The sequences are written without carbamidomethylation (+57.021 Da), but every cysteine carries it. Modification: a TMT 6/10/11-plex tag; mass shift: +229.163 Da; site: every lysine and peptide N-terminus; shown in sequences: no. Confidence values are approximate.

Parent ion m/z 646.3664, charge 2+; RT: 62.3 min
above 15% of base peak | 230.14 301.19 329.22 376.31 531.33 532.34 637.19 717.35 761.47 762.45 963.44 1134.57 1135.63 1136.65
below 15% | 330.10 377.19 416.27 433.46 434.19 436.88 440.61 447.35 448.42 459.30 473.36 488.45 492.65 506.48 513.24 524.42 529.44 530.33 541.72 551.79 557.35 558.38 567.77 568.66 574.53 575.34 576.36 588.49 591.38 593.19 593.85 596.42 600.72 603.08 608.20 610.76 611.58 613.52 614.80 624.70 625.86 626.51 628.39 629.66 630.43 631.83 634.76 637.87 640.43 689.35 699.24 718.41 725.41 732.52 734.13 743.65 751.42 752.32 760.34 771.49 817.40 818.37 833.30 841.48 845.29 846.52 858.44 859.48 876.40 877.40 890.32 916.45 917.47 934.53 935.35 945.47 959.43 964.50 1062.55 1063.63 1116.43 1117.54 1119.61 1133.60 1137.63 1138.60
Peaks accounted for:
a(1)	301.19
b(1)	329.22
y(1)	376.31
y(1) iso1	377.19
b(2)	416.27
y(2)	447.35
y(2) iso1	448.42
b(3)-H2O	513.24
b(3)	531.33
b(3) iso1	532.34
y(3)-H2O	557.35
y(3)-NH3	558.38
y(3)	575.34
y(3) iso1	576.36
precursor-H2O(2+)	637.19
a(5)	689.35
b(5)	717.35
b(5) iso1	718.41
y(5)	761.47
y(5) iso1	762.45
a(6)	817.40
b(6)	845.29
y(6)-H2O	858.44
y(6)-NH3	859.48
y(6)	876.40
y(6) iso1	877.40
b(7)	916.45
b(7) iso1	917.47
y(7)-H2O	945.47
y(7)	963.44
y(7) iso1	964.50
Best hit: VSDGEQAK
Posterior probability: 99%
Mods: only the fixed ones | Calculated mass: 1290.7185 Da | Precursor mass error: -0.2 ppm | Intensity explained: 57% | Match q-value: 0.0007 | Source protein: Microtubule-actin cross-linking factor 1, isoforms 1/2/3/4/5 (MACF1, Q9UPN3) | Protein positions: 2835-2842 | Neutral mass: 1290.718 Da | Order not fixed by the main ion series: G4-E5

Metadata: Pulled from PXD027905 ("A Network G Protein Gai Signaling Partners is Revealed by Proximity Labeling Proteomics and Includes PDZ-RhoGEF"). Biological source: Homo sapiens. The study used BioID2 proximity labeling in intact cells to find proteins that selectively interact with the GTP-bound (active) form of Gαi1. Biotinylated proteins from cells expressing BioID2-tagged Gαi1 constructs, including a constitutively active mutant, were compared by TMT 10-plex quantitative proteomics. All conditions are multiplexed in one pooled, fractionated sample. Enzyme: trypsin. Setup: Orbitrap Fusion, CID. The fragment scans are low resolution (about ±0.5 m/z).